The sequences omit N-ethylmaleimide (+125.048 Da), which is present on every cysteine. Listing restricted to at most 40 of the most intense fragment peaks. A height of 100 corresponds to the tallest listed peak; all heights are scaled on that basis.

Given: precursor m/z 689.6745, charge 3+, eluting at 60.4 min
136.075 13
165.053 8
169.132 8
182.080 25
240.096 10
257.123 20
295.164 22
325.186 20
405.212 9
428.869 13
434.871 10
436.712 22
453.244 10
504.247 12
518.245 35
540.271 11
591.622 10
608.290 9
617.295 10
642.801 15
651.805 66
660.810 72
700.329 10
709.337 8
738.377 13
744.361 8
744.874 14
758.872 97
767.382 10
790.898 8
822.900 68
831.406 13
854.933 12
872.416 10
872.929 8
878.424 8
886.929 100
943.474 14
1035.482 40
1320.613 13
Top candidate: M[Oxidation]RHVGFQYPTSPVQQLY - 80%; or MRH[Oxidation]VGFQYPTSPVQQLY - 15%
These differ only in where the modification sits.
Peak annotations (first sequence): 182.080 y1 +Y, 295.164 y2 +L, 540.271 b4, 744.361 b6 +GF, 872.416 b7 +Q, 436.712 b7^2+, 1035.482 b8 +Y, 518.245 b8^2+, 617.295 b10^2+ +PT, 1320.613 b11 +S, 660.810 b11^2+, 709.337 b12^2+ +P, 758.872 b13^2+ +V, 822.900 b14^2+ +Q, 886.929 b15^2+ +Q, 943.474 b16^2+ +L, 405.212 y3-H2O, 608.290 b10-H2O^2+, 651.805 b11-H2O^2+, 700.329 b12-H2O^2+, 878.424 b15-NH3^2+, 257.123 internal-QQ, 325.186 internal-PVQ, 453.244 internal-PVQQ, 136.075 Imm-Y

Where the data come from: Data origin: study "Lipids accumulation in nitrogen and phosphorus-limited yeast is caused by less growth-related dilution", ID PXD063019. Organisms in this study: Yarrowia lipolytica and Rhodotorula toruloides. The sample: strain: IFO0880; material: cells; method: label-free data-dependent acquisition, Orbitrap Fusion Lumos. Digestion of the proteins employed trypsin. Fragment ions were generated by HCD.